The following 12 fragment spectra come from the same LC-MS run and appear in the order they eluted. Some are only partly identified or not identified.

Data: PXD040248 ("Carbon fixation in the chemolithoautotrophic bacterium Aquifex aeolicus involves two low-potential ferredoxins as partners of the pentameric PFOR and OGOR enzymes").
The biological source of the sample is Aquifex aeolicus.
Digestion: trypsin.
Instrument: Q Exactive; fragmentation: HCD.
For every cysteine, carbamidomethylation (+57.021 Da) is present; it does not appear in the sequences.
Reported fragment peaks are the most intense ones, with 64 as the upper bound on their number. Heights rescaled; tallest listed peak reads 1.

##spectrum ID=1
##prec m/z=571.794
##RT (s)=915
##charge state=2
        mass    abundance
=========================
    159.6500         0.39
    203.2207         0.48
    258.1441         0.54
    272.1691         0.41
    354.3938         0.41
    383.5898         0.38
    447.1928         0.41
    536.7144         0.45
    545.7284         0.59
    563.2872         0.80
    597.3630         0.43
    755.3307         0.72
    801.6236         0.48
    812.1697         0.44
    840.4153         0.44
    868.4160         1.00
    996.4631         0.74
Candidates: unidentified

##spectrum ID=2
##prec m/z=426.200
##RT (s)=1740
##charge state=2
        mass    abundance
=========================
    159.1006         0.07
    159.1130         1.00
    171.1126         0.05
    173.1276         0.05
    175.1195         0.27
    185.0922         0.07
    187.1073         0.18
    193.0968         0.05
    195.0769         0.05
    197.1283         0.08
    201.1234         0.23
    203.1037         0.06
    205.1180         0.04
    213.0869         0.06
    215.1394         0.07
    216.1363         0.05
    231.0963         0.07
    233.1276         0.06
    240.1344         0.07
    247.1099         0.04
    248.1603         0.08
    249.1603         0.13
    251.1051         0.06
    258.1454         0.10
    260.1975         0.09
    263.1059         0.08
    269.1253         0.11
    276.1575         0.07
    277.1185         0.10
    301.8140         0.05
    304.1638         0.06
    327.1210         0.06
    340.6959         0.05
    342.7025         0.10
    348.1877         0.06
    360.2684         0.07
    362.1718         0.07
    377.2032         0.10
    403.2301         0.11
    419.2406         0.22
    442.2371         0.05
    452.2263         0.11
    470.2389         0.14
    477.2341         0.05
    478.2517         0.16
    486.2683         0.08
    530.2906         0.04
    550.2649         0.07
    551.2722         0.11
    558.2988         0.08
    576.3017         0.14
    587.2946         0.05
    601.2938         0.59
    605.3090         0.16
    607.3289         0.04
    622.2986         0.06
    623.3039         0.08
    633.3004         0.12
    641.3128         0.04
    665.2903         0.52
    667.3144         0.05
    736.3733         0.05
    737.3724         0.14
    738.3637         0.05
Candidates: unknown

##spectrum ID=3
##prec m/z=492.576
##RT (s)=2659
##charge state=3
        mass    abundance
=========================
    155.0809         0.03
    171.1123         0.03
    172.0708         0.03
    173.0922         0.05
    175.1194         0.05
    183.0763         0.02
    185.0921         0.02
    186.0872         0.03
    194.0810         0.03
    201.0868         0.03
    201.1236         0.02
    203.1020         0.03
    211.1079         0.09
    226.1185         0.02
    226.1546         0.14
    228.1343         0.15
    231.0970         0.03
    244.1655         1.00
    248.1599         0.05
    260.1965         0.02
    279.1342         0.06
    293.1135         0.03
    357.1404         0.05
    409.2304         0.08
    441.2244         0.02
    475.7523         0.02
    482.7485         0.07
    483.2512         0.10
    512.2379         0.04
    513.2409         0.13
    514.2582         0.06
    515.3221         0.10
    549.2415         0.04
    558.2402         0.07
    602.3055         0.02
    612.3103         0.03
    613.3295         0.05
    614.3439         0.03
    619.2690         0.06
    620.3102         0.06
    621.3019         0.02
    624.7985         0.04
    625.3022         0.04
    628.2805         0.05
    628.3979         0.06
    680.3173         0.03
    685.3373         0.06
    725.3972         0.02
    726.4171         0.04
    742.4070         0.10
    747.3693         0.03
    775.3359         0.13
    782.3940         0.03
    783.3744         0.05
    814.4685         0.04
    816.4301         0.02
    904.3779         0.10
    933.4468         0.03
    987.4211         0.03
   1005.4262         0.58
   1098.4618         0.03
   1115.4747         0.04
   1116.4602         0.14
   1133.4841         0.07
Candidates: no reliable match

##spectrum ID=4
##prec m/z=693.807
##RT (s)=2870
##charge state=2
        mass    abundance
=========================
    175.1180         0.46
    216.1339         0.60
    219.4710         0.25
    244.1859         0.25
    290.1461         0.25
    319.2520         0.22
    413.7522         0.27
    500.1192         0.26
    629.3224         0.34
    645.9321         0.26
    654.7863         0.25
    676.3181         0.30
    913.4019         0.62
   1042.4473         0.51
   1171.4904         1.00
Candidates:
  SKEETFEEMEK, probability 85%
  none of these, probability 15%
Molecular formula: C58H91N13O24S | Taxon: Aquifex aeolicus
Assignments:
1171.4904 → y9+
913.4019 → y7+
216.1339 → b2+
1042.4473 → y8+

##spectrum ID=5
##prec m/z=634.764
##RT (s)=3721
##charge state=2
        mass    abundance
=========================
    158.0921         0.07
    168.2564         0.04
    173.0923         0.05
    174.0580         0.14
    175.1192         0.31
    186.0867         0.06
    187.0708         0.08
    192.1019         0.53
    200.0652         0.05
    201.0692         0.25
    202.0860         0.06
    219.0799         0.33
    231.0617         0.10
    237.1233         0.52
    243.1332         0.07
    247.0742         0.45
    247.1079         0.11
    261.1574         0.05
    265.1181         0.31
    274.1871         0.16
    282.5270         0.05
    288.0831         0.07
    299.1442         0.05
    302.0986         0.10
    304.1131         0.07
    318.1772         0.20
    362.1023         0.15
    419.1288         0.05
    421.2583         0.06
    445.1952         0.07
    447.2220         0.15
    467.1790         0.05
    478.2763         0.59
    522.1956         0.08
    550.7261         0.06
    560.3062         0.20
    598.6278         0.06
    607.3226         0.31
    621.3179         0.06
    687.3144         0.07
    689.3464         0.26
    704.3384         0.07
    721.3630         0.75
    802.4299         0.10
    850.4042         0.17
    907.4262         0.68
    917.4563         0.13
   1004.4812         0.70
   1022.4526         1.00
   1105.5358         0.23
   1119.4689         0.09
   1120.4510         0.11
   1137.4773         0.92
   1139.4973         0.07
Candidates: not identified

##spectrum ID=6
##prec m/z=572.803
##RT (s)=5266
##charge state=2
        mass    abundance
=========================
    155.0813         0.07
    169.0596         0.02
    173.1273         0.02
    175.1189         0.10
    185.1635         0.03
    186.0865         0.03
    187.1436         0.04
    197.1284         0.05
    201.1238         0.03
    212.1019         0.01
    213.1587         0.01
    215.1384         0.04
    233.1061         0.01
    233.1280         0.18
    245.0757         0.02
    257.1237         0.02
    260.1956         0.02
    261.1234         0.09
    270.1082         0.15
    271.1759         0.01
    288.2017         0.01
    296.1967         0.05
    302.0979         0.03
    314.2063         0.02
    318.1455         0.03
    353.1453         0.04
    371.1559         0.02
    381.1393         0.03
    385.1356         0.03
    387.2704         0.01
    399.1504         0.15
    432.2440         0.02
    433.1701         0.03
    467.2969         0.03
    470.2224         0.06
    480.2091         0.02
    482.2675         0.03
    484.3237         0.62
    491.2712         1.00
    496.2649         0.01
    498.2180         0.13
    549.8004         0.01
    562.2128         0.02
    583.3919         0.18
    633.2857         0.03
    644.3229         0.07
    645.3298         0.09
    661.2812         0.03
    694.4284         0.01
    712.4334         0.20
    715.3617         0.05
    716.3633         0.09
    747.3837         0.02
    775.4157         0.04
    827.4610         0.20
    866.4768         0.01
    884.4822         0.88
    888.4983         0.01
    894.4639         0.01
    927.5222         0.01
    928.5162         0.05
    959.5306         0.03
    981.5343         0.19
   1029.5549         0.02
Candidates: unidentified

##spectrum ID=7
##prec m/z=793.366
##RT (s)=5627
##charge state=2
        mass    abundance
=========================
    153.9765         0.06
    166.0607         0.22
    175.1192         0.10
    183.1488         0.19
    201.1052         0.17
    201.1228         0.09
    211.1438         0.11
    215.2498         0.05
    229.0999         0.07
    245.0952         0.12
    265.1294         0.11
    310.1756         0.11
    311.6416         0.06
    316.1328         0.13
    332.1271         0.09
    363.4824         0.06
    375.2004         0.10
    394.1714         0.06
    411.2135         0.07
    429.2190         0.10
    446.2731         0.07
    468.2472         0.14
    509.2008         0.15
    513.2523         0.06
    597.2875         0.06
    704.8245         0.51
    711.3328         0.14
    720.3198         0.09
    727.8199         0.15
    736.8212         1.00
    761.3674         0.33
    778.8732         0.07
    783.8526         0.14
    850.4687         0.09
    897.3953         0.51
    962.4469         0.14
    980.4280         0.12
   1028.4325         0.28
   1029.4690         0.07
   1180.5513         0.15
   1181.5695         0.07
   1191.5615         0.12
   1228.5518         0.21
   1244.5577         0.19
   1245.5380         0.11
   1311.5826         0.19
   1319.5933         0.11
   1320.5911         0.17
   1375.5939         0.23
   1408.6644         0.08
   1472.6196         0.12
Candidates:
  IPM[Oxidation]SLMGENEGTYK, probability 70%
  IPMSLM[Oxidation]GENEGTYK, probability 30%
Taxon: Aquifex aeolicus
Assignments (top candidate):
736.8212 → y13++
704.8245 → y13-CH4SO++
897.3953 → y8+
761.3674 → precursor-CH4SO++
1028.4325 → y9+
1375.5939 → y12+
1228.5518 → y11+
1311.5826 → y12-CH4SO+
183.1488 → a2+
727.8199 → y13-H2O++
468.2472 → y4+
711.3328 → y6+
245.0952 → internal PM[Oxidation]
1472.6196 → y13+
211.1438 → b2+
310.1756 → y2+
332.1271 → internal PM[Oxidation]S
201.1228 → internal SL
597.2875 → y5+

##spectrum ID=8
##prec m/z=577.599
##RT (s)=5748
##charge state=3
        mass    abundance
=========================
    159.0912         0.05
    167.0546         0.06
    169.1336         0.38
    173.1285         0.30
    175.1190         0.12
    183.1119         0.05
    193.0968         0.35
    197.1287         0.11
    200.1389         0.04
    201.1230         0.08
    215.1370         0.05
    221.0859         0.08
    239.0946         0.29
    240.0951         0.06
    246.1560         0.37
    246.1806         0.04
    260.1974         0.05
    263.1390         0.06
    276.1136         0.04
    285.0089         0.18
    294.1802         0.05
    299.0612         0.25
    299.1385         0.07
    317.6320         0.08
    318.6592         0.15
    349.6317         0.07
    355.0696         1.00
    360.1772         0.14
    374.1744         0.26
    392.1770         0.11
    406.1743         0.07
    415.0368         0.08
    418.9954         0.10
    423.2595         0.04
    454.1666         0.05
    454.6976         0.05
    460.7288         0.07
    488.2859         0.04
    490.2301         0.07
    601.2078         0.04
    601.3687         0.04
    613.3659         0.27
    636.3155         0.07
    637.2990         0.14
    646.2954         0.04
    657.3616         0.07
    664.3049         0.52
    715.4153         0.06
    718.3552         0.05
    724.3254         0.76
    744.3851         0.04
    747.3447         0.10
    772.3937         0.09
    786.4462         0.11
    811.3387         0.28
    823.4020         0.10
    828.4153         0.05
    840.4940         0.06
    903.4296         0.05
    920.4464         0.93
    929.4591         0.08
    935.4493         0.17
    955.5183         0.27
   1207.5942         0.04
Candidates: no confident match

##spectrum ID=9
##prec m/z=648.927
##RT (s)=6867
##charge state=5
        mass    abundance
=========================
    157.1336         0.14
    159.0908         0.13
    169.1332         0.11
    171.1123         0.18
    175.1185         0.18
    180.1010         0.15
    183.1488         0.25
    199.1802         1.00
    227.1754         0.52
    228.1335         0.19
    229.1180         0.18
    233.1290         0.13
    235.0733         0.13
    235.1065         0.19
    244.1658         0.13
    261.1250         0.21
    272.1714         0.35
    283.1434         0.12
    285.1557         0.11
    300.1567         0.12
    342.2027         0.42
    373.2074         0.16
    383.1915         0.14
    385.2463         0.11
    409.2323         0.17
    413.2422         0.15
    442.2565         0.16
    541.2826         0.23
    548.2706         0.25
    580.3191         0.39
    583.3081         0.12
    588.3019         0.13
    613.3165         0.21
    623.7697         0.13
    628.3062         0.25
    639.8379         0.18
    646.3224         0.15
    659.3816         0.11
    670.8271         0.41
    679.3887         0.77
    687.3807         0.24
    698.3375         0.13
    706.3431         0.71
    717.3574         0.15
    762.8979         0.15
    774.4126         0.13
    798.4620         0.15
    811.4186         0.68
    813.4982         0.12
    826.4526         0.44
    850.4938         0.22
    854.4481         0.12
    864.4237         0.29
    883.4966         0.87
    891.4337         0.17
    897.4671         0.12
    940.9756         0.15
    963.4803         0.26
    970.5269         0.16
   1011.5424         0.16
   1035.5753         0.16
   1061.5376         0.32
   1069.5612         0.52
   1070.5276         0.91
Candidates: unidentified

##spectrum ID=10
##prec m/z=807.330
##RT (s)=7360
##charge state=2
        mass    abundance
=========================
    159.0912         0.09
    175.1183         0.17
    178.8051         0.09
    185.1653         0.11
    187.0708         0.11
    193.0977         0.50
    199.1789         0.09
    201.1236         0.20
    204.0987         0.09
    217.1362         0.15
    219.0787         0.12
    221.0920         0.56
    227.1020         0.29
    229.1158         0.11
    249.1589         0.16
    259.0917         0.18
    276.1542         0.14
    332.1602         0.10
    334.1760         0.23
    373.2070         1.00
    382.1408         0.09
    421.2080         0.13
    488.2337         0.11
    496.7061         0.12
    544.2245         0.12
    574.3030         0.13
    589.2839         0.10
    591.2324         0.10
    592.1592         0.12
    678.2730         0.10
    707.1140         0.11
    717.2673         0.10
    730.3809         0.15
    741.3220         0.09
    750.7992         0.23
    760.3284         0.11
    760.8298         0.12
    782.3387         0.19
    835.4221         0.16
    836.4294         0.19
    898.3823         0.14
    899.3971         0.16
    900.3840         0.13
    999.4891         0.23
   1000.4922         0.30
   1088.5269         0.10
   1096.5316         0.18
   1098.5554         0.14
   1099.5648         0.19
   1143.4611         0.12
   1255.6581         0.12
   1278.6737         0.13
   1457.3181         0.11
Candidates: none found

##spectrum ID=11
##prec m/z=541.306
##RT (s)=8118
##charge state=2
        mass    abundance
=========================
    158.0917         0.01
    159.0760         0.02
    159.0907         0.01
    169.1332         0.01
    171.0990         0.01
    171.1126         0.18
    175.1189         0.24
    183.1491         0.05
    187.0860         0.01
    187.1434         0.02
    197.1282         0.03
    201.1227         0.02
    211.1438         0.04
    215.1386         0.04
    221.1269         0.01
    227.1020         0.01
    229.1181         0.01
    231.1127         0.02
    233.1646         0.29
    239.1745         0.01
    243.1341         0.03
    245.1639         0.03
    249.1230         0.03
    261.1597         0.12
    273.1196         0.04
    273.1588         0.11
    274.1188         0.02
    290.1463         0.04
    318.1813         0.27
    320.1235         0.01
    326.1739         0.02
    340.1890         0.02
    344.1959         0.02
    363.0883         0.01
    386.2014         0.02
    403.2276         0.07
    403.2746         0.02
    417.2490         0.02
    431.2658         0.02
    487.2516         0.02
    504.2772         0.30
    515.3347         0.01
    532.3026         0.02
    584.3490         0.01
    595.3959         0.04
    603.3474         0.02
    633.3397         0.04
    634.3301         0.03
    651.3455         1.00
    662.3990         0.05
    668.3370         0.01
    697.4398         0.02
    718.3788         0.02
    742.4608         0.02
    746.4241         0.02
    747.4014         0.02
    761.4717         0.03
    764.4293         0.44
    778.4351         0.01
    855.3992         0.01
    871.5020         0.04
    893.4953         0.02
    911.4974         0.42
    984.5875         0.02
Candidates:
  LGFLNYLGGK, probability 30%
  none of these, probability 70%
Assignments:
651.3455 → y6+
764.4293 → y7+
911.4974 → y8+
504.2772 → internal LNYL
233.1646 → internal FL-CO
318.1813 → b3+
171.1126 → b2+
261.1597 → internal FL
532.3026 → precursor-H2O++
431.2658 → b4+
326.1739 → y6++
747.4014 → y7-NH3+

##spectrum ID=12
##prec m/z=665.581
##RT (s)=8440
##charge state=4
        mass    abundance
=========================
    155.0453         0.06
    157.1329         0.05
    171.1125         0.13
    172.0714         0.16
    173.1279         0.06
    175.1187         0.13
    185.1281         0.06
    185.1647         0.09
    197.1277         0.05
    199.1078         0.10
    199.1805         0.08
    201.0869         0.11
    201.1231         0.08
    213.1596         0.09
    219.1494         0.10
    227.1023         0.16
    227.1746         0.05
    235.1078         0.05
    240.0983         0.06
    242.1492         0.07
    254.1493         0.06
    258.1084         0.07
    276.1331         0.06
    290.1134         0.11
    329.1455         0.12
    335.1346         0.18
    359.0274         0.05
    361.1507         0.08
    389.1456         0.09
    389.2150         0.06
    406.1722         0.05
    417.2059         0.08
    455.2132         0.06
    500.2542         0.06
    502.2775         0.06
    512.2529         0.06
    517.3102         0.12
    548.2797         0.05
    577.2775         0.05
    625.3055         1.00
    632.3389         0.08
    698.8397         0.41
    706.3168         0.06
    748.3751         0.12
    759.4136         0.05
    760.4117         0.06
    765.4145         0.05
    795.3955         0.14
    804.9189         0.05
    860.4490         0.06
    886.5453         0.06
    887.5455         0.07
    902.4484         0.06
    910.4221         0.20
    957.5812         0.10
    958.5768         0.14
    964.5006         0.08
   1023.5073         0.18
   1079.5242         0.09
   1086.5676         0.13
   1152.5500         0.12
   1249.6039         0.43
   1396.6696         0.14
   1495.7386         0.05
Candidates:
  GNYAFGIAEQIVFPEIDYDKVDR, probability 99%
Molecular formula: C122H179N29O38 | Taxon: Aquifex aeolicus
Assignments:
625.3055 → y10++
1249.6039 → y10+
698.8397 → y11++
910.4221 → y7+
1023.5073 → y8+
335.1346 → b3+
227.1023 → internal PE
172.0714 → b2+
795.3955 → y6+
1396.6696 → y11+
171.1125 → internal GI
175.1187 → y1+
517.3102 → y4+
329.1455 → internal AEQ
1152.5500 → y9+
748.3751 → y12++
201.0869 → internal AE
199.1078 → internal PE-CO
389.1456 → b4-NH3+
185.1647 → internal IV-CO
213.1596 → internal IV
417.2059 → y10+++
632.3389 → y5+
258.1084 → internal EQ
242.1492 → internal QI
706.3168 → b7-NH3+
512.2529 → y8++
240.0983 → internal EQ-H2O
155.0453 → b2-NH3+
389.2150 → y3+
185.1281 → internal IA
276.1331 → internal AFG
455.2132 → internal PEID
406.1722 → b4+
1495.7386 → y12+
235.1078 → internal YA
157.1329 → internal IA-CO
804.9189 → y13++